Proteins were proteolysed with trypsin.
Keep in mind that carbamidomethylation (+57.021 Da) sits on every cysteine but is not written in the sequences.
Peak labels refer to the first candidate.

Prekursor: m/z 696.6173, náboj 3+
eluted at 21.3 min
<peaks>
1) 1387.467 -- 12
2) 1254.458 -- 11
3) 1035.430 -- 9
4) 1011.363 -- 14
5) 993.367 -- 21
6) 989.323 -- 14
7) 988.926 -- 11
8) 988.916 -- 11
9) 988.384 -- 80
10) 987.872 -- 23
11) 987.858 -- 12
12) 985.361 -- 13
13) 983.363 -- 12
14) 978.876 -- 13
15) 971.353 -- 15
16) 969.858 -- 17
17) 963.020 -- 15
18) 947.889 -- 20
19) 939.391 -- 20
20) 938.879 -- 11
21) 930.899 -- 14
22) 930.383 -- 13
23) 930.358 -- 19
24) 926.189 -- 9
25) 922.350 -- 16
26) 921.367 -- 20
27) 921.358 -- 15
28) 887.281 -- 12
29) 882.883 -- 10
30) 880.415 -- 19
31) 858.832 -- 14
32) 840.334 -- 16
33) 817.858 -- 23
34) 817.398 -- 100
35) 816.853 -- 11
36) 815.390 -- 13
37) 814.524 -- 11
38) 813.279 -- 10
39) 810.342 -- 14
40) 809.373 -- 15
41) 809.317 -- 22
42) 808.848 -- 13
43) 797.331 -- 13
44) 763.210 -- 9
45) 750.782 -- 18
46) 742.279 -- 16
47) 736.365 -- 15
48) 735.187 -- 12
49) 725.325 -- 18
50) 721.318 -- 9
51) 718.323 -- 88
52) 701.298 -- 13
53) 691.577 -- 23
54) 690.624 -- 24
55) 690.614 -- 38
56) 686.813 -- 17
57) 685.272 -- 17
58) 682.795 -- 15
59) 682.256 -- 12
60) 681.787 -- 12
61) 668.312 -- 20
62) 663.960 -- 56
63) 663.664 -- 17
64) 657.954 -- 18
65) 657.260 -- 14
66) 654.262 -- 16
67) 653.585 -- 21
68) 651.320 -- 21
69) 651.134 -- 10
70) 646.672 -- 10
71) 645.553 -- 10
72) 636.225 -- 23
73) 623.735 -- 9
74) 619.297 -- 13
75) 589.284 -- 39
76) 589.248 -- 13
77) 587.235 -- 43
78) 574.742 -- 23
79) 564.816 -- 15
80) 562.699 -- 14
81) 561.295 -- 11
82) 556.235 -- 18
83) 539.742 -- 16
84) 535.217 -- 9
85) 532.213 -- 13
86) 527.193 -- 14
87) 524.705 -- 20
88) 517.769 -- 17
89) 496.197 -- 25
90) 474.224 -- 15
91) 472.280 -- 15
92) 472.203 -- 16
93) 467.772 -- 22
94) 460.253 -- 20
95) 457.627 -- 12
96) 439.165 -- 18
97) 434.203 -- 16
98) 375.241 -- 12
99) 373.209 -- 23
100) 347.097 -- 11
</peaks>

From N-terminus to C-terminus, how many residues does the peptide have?
The peptide is 17 residues long.

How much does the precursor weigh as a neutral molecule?
2086.830 Da, obtained as 3 × (m/z − 1.00728).

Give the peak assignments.
mz,ion
817.398,y7+
718.323,y6+
663.960,precursor-H3PO4+++
587.235,b10-H3PO4++
589.284,y5+
690.614,precursor-H2O+++
373.209,y3+
636.225,b10++
987.872,y16++
809.317,b14-H3PO4++
993.367,b8-H2O+
930.358,y15++
725.325,y12++
472.203,b4+
921.358,y15-H2O++
971.353,b16++
1011.363,b8+
562.699,b9-H2O++
701.298,y6-NH3+
978.876,y16-H2O++
983.363,a8+
816.853,y14-H3PO4++
938.879,y16-H3PO4++

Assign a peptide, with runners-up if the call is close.
IDENS[Phospho]DKEMEVEESPEK
Probability correct: 99%

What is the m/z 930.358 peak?
The peak at m/z 930.358 belongs to y15++, i.e. the last 15 residues (ENSDKEMEVEESPEK), charge 2+.